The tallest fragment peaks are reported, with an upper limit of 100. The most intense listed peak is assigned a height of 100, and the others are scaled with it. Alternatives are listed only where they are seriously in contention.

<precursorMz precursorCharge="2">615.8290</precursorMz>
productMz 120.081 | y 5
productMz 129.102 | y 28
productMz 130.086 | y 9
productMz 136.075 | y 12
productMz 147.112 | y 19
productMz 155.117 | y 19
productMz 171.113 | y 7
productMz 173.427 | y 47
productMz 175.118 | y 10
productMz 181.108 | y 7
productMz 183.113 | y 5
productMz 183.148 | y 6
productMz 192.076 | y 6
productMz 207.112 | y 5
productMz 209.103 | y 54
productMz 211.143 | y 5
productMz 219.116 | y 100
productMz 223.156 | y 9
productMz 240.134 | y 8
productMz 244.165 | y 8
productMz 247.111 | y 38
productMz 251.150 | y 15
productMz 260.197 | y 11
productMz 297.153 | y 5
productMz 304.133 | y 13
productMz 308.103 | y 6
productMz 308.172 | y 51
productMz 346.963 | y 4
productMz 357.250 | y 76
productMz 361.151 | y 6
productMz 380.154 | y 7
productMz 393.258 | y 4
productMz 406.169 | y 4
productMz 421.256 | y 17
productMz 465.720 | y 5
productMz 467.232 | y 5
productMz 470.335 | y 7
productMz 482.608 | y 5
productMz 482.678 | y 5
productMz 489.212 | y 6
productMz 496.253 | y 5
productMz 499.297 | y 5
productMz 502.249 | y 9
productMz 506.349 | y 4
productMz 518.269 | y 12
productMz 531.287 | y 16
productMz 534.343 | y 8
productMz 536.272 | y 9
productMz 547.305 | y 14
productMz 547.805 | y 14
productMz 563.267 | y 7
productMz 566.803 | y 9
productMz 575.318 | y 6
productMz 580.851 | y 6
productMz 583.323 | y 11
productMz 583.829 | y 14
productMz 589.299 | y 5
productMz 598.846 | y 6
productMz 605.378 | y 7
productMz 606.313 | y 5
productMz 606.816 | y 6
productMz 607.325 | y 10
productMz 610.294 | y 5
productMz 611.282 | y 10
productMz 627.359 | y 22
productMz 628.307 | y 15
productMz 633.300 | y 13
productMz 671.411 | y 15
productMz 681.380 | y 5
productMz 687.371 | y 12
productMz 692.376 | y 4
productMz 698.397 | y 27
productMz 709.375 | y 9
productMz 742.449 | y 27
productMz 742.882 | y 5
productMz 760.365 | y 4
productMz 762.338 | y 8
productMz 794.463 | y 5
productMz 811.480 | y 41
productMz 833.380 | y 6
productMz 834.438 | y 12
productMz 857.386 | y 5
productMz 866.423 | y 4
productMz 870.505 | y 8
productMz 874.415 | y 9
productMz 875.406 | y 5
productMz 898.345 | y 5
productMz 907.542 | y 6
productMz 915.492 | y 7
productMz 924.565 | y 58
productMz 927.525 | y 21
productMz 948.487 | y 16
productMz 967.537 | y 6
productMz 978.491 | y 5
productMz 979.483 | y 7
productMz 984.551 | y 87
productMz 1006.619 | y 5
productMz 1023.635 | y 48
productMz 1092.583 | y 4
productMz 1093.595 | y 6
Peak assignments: 129.102 = y1-H2O, 130.086 = y1-NH3, 147.112 = y1, 183.113 = b2-CH4SO, 219.116 = a2, 240.134 = b3-CH4SO, 247.111 = b2, 260.197 = y2, 304.133 = b3, 357.250 = y3, 361.151 = b4, 470.335 = y4, 489.212 = b5, 496.253 = b6-CH4SO, 583.829 = precursor-CH4SO(2+), 606.816 = precursor-H2O(2+), 607.325 = precursor-NH3(2+), 671.411 = y6, 742.449 = y7, 857.386 = b9-NH3, 870.505 = y8, 874.415 = b9, 927.525 = y9, 984.551 = y10
Candidates:
  M[Oxidation]VGGQASNIPLK (0.99)
Modifications: oxidation on M1
Molecular formula: C52H91N15O17S
Intensity explained: 38%
Cleavages seen: 9 of 11
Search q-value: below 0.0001
Neutral mass: 1229.643 Da
Order not shown by the fragments: M1-V2, S7-N8

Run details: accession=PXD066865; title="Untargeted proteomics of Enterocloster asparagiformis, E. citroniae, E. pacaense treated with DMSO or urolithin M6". Recorded for this sample: material: cell lysate; treatment: vehicle (DMSO); time: 4 h. Digestion protease: trypsin. MS/MS acquired on Orbitrap Fusion.